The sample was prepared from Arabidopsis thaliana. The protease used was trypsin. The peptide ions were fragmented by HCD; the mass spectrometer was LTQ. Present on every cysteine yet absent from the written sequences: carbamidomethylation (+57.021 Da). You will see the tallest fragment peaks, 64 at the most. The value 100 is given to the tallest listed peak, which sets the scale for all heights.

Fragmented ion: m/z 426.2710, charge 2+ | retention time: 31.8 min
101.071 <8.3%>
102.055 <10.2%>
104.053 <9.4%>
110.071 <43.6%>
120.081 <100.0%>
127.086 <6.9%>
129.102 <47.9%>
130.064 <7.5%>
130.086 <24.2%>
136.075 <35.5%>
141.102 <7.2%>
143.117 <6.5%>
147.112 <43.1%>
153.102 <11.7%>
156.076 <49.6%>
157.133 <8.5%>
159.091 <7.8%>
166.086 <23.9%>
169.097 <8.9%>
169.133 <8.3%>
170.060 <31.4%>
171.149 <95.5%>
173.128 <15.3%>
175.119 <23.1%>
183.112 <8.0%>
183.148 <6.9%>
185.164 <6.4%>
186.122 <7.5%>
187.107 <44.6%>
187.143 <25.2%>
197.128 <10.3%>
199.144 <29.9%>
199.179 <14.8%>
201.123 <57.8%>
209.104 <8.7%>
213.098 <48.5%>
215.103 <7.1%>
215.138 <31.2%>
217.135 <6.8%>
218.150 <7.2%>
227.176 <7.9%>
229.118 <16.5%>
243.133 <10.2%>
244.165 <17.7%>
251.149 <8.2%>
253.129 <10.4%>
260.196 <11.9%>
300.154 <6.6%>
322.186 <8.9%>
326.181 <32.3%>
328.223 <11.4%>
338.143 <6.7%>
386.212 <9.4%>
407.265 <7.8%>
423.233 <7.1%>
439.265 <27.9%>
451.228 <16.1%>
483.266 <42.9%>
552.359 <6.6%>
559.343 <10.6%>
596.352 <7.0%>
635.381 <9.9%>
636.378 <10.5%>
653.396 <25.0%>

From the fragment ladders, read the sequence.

The precursor's neutral mass is 850.527 Da, given m/z 426.2710 and charge 2+.

For the y series, read from the C-terminus and start from water plus a proton (19.018):
y1 156.076: +137.058 = H
y2 213.098: +57.022 = G
y3 326.181: +113.083 = L/I
y4 439.265: +113.084 = L/I
y6 653.396: +214.131 = tentatively L/I + T, order unknown
Interval from the last y ion to the full peptide (MH+): 198.14 = a mass that would fit V + V

So far the sequence reads [gap 198.14][gap 214.131]LLGH, with masses in place of the unread parts. L stands for leucine or isoleucine, which have the same mass.

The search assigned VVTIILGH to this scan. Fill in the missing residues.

198.14 = VV (calculated 198.137)
214.131 = TI (calculated 214.132)
Total: 850.528 Da calculated, 850.527 Da from the precursor.

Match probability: 0.99
Assigned peaks:
y1 +H: 156.08
y2 +G: 213.10
y3 +L: 326.18
y4 +I: 439.27
y6 +TI: 653.40
b2 +VV: 199.14
y6-H2O: 635.38
a2: 171.15
TII internal: 328.22
imm(H): 110.07